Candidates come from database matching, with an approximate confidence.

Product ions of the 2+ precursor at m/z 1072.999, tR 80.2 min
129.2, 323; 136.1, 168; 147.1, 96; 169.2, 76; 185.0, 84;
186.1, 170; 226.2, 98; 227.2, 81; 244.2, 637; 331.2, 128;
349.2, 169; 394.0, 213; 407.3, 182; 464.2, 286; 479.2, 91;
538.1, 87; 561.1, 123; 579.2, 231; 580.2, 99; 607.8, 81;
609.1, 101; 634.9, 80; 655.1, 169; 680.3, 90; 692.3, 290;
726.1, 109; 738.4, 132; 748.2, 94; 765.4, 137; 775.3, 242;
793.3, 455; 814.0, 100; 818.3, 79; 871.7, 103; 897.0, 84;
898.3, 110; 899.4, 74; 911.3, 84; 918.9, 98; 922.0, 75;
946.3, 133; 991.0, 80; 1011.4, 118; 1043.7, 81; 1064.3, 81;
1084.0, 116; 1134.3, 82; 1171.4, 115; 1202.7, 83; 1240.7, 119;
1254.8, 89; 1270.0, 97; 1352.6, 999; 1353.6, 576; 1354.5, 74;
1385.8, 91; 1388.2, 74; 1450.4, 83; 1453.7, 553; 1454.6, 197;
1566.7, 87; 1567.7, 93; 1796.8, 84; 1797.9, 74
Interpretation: GKYDDITPEDIMSAAMYPK
Estimated confidence: very high
PTMs: none
Elemental formula: C94H145N21O32S2
Calculated mass: 2143.9806 Da
Explained intensity: 69%
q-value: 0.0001
Species: Xenopus laevis
Neutral mass: 2143.983 Da
Residues whose order the peaks leave open: G1-K2, P8-D10, M12-S13
What each peak is:
* 129.2 = y1-H2O
* 136.1 = Imm-Y
* 147.1 = y1
* 169.2 = b2-NH3
* 186.1 = b2
* 226.2 = y2-H2O
* 244.2 = y2
* 331.2 = b3-H2O
* 349.2 = b3
* 407.3 = y3
* 464.2 = b4
* 538.1 = y4
* 561.1 = b5-H2O
* 579.2 = b5
* 580.2 = b5 iso1
* 680.3 = y6
* 692.3 = b6
* 765.4 = a7
* 775.3 = b7-H2O
* 793.3 = b7
* 898.3 = y8
* 899.4 = y8 iso1
* 1011.4 = y9
* 1064.3 = prec-H2O(2+)
* 1352.6 = y12
* 1353.6 = y12 iso1
* 1453.7 = y13
* 1454.6 = y13 iso1
* 1566.7 = y14
* 1567.7 = y14 iso1
* 1796.8 = y16
* 1797.9 = y16 iso1

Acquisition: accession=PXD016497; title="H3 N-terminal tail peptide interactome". Taxonomy: Xenopus laevis. The sample: material: egg extract; extract: biotinylated H3.3 N-terminal tail peptide pull-down, streptavidin beads. The proteins underwent trypsin digestion. Recorded with HCD fragmentation (instrument: Orbitrap Fusion). Fragment masses are of low resolution, good to about 0.5 m/z.